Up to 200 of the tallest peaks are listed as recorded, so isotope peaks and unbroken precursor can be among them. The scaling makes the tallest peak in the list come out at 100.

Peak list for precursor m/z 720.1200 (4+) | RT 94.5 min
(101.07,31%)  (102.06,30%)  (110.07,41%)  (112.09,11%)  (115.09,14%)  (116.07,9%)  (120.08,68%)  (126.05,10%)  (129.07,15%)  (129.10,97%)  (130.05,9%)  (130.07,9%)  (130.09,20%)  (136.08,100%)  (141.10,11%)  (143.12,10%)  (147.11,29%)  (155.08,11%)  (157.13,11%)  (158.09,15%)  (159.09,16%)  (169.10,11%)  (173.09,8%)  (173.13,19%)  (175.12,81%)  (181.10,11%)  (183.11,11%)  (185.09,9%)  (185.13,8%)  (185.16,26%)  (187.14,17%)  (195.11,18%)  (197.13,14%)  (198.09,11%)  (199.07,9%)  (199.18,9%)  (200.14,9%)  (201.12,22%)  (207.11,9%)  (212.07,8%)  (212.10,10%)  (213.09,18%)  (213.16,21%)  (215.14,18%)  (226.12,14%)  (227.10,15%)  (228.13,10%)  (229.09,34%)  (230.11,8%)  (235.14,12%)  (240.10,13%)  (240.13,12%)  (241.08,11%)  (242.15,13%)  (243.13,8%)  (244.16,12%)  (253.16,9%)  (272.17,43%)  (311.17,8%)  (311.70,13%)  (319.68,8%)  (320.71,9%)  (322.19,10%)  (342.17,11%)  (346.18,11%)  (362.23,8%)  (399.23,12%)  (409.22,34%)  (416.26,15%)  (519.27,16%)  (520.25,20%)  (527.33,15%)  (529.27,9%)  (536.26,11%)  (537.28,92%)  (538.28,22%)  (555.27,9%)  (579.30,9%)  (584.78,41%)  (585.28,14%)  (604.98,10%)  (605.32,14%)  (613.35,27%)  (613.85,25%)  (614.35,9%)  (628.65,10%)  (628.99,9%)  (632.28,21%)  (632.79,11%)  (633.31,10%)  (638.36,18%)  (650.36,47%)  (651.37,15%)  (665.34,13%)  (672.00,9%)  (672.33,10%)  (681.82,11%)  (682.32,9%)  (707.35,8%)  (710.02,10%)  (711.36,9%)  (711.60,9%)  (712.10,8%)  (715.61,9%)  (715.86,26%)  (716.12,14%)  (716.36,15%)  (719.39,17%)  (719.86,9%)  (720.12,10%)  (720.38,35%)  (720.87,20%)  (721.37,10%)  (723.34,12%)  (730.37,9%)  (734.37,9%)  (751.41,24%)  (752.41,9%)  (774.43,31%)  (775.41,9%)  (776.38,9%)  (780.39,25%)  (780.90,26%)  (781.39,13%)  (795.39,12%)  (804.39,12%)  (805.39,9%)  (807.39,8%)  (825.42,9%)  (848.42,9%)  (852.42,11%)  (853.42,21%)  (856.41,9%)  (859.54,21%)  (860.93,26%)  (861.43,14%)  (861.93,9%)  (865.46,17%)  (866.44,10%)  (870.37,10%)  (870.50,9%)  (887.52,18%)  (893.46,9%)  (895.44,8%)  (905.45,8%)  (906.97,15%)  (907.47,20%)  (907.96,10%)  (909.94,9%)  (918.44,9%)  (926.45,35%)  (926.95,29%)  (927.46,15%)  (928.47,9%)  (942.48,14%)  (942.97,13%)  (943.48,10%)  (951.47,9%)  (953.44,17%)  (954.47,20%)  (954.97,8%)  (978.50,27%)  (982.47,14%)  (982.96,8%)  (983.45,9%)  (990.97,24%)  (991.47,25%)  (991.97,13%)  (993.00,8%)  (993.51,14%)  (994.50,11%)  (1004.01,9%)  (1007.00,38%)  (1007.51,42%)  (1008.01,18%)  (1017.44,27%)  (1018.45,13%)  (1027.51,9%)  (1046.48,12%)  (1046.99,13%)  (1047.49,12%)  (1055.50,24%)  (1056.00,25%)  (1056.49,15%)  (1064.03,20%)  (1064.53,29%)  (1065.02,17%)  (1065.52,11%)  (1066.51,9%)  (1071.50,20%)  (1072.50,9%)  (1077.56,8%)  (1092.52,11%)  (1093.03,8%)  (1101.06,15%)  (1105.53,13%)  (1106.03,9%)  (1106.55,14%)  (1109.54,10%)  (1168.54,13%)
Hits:
  LREKLQEEMLQREEAENTLQSFR (high)
Modified residues: none
Calculated monoisotopic mass: 2876.4451 Da
Error: +2.0 ppm
Bond coverage: 17 of 22
Taxon: Homo sapiens
Measured neutral mass: 2876.451 Da
Order not fixed by the main ion series: L1-E3, Q11-E14
Peak annotations: 175.12 [y1], 322.19 [y2], 409.22 [y3], 537.28 [y4], 650.36 [y5], 751.41 [y6], 865.46 [y7], 994.50 [y8], 804.39 [y13(2+)], 860.93 [y14(2+)], 926.45 [y15(2+)], 990.97 [y16(2+)], 1055.50 [y17(2+)], 399.23 [b3], 527.33 [b4], 320.71 [b5(2+)], 579.30 [b9(2+)], 906.97 [b14(2+)], 604.98 [b14(3+)], 942.48 [b15(2+)], 628.65 [b15(3+)], 1007.00 [b16(2+)], 1064.03 [b17(2+)], 158.09 [y1-NH3], 519.27 [y4-H2O], 520.25 [y4-NH3], 848.42 [y7-NH3], 795.39 [y13-H2O(2+)], 852.42 [y14-NH3(2+)], 982.47 [y16-NH3(2+)], 1046.48 [y17-H2O(2+)], 253.16 [b2-NH3], 311.70 [b5-H2O(2+)], 1105.53 [b18-H2O(2+)], 715.61 [precursor-H2O(4+)], 715.86 [precursor-NH3(4+)], 720.12 [precursor(4+)], 101.07 [imm. Q], 102.06 [imm. E], 112.09 [imm. R-NH3], 120.08 [imm. F], 538.28 [y4 isotope], 605.32 [b14(3+) isotope], 628.99 [b15(3+) isotope], 651.37 [y5 isotope], 752.41 [y6 isotope], 861.43 [y14(2+) isotope], 861.93 [y14(2+) 2nd isotope], 907.47 [b14(2+) isotope], 926.95 [y15(2+) isotope], 927.46 [y15(2+) 2nd isotope], 982.96 [y16-NH3(2+) isotope], 991.47 [y16(2+) isotope], 991.97 [y16(2+) 2nd isotope], 1007.51 [b16(2+) isotope], 1008.01 [b16(2+) 2nd isotope], 1046.99 [y17-H2O(2+) isotope], 1047.49 [y17-H2O(2+) 2nd isotope], 1056.00 [y17(2+) isotope], 1056.49 [y17(2+) 2nd isotope], 1064.53 [b17(2+) isotope], 1065.02 [b17(2+) 2nd isotope], 1065.52 [b17(2+) 3rd isotope], 1106.03 [b18-H2O(2+) isotope]

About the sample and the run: The sample originates from Homo sapiens. Experimental condition: material: peripheral blood mononuclear cells; treatment: inflammatory stimulation; extract: nuclear proteins; method: Q Exactive LC-MS/MS. The enzyme used for digestion was trypsin. Fragmentation = HCD.